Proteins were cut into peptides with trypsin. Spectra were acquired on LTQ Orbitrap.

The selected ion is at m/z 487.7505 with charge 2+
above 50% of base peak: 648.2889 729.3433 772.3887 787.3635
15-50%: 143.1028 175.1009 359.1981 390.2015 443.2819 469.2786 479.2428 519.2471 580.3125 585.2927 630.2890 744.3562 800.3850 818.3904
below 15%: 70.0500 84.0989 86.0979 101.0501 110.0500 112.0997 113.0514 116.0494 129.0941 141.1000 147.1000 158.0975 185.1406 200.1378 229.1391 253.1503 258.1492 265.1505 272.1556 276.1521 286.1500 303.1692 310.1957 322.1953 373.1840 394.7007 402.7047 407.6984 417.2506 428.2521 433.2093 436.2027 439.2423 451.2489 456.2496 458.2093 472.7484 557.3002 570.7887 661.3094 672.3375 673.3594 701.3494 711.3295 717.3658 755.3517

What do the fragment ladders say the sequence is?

A precursor at m/z 487.7505 with charge 2+ means a neutral mass of 973.486 Da.

Beginning at water plus a proton (19.018), read the y ions from the C-terminus:
y 303.1692: +284.1514 = tentatively Q + R, order unknown
y 390.2015: +87.0323 = S
y 519.2471: +129.0456 = E
y 648.2889: +129.0418 = E
Intact peptide (MH+) less the final y ion: 326.20 = an open gap

From the N-terminus, the b series, with one proton (1.007) as its origin:
b 456.2496: +455.2423 = an open gap
b 585.2927: +129.0431 = E
b 672.3375: +87.0448 = S
b 729.3433: +57.0058 = G
b 800.3850: +71.0417 = A
Subtracting water and the last b ion from MH+: 156.10 = R

Putting the steps together: (326.20 Da)EESGAR. This is not a full sequence.

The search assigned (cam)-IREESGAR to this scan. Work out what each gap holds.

326.20 = (cam)-IR (calculated 326.207)
The whole peptide comes to 973.494 Da, against 973.486 measured.

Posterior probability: 85%
What each peak is: immonium L/I 86.0979; y_3-NH3 286.1500; y_3 303.1692; y_4-NH3 373.1840; y_4 390.2015; y_7^2+ 402.7047; a_3 428.2521; b_3 456.2496; parent-NH3^2+ 479.2428; y_5 519.2471; a_4 557.3002; b_4 585.2927; y_6-H2O 630.2890; y_6 648.2889; b_5 672.3375; a_6 701.3494; b_6-H2O 711.3295; b_6 729.3433; a_7 772.3887; y_7-NH3 787.3635; b_7 800.3850